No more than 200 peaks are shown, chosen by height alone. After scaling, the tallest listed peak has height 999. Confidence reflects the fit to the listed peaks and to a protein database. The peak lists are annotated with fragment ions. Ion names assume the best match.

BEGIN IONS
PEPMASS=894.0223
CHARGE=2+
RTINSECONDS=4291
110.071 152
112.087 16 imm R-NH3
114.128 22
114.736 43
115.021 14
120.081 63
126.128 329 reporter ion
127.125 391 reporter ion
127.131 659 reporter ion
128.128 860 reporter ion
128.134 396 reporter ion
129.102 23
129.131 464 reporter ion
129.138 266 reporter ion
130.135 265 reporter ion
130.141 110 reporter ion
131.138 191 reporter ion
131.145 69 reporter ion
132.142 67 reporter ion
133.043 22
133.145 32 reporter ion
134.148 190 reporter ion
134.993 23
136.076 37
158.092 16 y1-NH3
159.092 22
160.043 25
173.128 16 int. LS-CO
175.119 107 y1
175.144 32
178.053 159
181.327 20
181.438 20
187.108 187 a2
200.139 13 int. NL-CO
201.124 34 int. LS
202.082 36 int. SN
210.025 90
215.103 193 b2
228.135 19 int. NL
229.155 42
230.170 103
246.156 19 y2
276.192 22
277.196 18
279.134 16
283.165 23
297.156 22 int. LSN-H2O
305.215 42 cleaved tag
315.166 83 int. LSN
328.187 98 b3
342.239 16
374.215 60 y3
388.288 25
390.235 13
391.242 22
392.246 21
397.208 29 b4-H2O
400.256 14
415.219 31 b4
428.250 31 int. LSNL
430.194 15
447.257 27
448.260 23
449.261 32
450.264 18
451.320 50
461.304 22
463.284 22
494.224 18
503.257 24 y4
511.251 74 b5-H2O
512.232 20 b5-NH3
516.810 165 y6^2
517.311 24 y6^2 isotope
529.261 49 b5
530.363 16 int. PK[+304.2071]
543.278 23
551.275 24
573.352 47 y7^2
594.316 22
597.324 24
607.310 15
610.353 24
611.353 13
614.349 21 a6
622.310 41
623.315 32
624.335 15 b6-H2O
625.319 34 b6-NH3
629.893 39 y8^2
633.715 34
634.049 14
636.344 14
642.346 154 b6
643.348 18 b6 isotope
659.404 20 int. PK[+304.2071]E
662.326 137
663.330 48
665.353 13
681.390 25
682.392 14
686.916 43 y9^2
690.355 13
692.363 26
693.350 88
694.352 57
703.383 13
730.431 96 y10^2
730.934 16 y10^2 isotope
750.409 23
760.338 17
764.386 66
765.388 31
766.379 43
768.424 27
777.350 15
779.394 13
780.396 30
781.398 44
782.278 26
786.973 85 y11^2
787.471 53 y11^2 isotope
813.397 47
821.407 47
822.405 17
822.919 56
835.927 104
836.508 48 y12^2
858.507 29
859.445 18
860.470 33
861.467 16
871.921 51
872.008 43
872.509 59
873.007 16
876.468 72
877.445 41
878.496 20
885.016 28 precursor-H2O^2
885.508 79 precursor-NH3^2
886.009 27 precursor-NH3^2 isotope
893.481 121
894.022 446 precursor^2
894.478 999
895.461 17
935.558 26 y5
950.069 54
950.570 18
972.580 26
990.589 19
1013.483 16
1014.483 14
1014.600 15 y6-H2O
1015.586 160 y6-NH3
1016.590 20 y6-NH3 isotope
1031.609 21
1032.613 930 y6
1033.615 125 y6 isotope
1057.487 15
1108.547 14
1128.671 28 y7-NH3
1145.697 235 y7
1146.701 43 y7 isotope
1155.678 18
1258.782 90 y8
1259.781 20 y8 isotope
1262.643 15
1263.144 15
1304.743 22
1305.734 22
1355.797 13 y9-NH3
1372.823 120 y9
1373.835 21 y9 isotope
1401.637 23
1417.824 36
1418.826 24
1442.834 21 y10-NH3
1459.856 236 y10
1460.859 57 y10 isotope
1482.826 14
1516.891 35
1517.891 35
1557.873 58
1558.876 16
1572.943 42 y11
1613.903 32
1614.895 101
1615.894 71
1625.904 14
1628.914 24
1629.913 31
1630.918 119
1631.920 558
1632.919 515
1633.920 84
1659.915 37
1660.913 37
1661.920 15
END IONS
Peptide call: DVLSNLIPK[+304.2071]EQAR (confidence 99%)
Modified residues: a TMTpro tag on K9 | Chemical formula: C72[13C]7H136N20[15N]2O24 | Calculated monoisotopic mass: 1786.0273 Da | Error: +1.5 ppm | Source protein: Citrate synthase, mitochondrial (Cs, Q9CZU6) | Neutral mass: 1786.030 Da

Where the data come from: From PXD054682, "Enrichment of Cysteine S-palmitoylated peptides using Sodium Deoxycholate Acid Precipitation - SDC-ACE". The study covers Acyrthosiphon pisum and Mus musculus. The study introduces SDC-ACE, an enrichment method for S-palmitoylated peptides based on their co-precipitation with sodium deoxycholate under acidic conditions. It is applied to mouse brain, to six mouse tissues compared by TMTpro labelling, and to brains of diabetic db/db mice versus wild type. Sample conditions: material: tissue membrane protein fraction (pooled TMT mix of six tissues); tmt channels: kidney, heart, brain, liver, brown adipose tissue, white adipose tissue (2 replicates each), tissue mixture; extract: SDC-ACE enriched de-palmitoylated peptides; method: TMTpro labelling, high pH RP fractionation, Orbitrap Exploris 480, HCD; fraction: high pH fraction 05. The digest was prepared with trypsin. Precursor fragmentation: HCD.